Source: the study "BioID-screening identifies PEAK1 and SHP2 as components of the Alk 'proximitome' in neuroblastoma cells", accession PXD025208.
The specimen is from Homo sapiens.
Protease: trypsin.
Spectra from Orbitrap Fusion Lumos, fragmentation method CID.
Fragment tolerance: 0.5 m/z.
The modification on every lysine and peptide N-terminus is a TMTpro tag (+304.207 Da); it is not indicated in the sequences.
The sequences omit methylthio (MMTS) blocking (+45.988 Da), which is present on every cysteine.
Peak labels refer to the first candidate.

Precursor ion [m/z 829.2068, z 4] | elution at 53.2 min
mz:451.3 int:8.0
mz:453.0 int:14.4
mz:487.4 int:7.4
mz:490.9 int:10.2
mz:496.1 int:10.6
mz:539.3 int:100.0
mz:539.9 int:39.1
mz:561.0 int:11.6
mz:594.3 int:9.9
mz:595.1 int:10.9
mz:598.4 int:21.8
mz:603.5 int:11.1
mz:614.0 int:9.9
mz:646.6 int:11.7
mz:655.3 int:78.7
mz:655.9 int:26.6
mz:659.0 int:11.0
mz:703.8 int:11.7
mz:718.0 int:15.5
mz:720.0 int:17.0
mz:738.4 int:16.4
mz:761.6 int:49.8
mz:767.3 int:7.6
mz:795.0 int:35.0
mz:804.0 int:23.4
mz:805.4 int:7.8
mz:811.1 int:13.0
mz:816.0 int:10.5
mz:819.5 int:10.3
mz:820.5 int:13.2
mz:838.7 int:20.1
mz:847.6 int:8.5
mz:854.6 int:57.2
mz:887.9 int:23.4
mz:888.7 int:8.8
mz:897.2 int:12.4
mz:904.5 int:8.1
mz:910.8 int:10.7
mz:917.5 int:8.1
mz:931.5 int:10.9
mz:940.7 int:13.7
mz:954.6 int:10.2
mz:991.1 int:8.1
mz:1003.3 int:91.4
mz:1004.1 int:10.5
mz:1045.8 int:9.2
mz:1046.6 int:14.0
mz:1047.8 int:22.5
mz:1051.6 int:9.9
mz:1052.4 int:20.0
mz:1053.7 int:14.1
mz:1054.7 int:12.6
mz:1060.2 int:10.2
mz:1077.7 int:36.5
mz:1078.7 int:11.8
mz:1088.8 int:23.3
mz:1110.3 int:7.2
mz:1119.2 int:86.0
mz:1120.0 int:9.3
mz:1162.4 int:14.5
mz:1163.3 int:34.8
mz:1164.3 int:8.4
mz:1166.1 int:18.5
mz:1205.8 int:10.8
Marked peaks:
451.3 → y1
453.0 → b5^2
487.4 → b6-H2O^2
598.4 → b8^2
655.3 → b9^2
703.8 → b10^2
761.6 → y8^2
767.3 → b4
795.0 → b12-H2O^2
804.0 → b12^2
847.6 → b13^2
854.6 → y10^2
897.2 → b14^2
904.5 → b5
940.7 → b15^2
954.6 → y12^2
991.1 → b16^2
1003.3 → y13^2
1060.2 → y14^2
1077.7 → y4
1078.7 → y4 M+1
1088.8 → y15^2
1110.3 → b18-H2O^2
1119.2 → b18^2
1162.4 → y16^2
1205.8 → y5 or y17^2
Proposed sequence: METTHSFGNPSISVSTQQPPKK - 0.99
Monoisotopic mass: 3312.7958 Da
Cleavages seen: 14 of 21
Protein: Lipoma-preferred partner (LPP, Q93052)
Protein positions: 23-44
Order not fixed by the main ion series: M1-T4, S11-I12, P19-K21